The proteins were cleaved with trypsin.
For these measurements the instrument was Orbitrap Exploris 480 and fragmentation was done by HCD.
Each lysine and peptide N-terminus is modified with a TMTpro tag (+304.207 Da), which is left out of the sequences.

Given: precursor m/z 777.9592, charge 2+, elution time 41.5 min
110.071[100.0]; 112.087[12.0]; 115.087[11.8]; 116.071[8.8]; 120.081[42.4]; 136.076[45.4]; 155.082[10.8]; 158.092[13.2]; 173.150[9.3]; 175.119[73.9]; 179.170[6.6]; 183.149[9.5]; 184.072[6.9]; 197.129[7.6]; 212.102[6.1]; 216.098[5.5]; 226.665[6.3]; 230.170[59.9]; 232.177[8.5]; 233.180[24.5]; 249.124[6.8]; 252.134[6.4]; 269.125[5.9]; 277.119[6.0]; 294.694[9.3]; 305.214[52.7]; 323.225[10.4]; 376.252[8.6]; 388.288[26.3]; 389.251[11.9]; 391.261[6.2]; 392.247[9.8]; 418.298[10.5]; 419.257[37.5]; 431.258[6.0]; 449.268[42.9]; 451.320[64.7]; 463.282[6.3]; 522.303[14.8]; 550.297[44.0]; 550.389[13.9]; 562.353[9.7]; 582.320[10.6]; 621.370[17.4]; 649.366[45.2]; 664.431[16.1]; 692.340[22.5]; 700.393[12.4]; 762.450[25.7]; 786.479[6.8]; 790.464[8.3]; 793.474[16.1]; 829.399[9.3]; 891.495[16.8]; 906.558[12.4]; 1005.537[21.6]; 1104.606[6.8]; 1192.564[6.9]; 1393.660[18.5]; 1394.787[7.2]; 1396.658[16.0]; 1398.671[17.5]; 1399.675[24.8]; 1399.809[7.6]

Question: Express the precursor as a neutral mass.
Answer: 1553.904 Da, i.e. (m/z − 1.00728) × 2.

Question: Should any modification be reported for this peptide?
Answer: No, none.

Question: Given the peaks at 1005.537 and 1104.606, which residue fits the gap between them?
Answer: The residue matching the gap of 99.069 is valine (V), residue mass 99.068.

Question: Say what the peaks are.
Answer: whole tag 305.214 | a1 391.261 | b1 419.257 | y1 451.320 | a2 522.303 | b2 550.297 | y2 550.389 | a3 621.370 | b3 649.366 | y3 664.431 | b4 762.450 | y4 793.474 | b5 891.495 | y5 906.558 | b6 1005.537 | b7 1104.606

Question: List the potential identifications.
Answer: NMVLENVK
Confidence: confident

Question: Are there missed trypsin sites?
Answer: No site was missed.